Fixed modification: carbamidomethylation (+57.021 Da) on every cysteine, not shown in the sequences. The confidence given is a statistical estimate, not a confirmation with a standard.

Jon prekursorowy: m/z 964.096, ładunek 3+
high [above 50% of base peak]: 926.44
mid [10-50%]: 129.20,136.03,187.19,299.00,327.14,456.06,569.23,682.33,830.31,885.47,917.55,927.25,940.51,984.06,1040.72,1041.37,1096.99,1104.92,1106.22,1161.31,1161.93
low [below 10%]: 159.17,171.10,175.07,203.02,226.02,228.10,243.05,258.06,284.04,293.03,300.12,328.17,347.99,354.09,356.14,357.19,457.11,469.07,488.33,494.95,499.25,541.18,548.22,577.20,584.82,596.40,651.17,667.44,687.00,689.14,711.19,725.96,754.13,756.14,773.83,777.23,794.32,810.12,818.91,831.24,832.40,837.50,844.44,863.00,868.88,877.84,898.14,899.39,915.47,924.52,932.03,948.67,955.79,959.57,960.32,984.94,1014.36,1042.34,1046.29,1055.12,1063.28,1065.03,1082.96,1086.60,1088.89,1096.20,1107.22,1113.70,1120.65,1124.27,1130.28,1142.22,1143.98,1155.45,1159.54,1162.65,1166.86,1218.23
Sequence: YYEILQNDPTFEESDTDGRENAQR, 0.99
Formula: C122H180N34O48
Matched intensity: 44%
Order not fixed by the main ion series: T10-F11, E13-D17, G18-E20, N21-Q23
Peaks accounted for: 136.03 -> Imm-Y, 175.07 -> y1, 299.00 -> a2, 327.14 -> b2, 356.14 -> y3-H2O, 456.06 -> b3, 457.11 -> b3 isotope, 488.33 -> y4, 569.23 -> b4, 682.33 -> b5, 689.14 -> y12++, 754.13 -> y13++, 830.31 -> y7, 831.24 -> y7 isotope, 877.84 -> y15++, 917.55 -> y16-H2O++, 924.52 -> b7, 926.44 -> y16++, 984.06 -> y17++, 1041.37 -> y18++, 1104.92 -> y19++, 1161.93 -> y20++, 1218.23 -> y21++

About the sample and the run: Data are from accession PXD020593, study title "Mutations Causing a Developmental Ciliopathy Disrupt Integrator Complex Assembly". Species in the dataset: Drosophila melanogaster and Homo sapiens. The enzyme used for digestion was trypsin. Instrument of acquisition: Orbitrap Fusion. Low-resolution MS/MS; allow 0.5 m/z on fragment masses.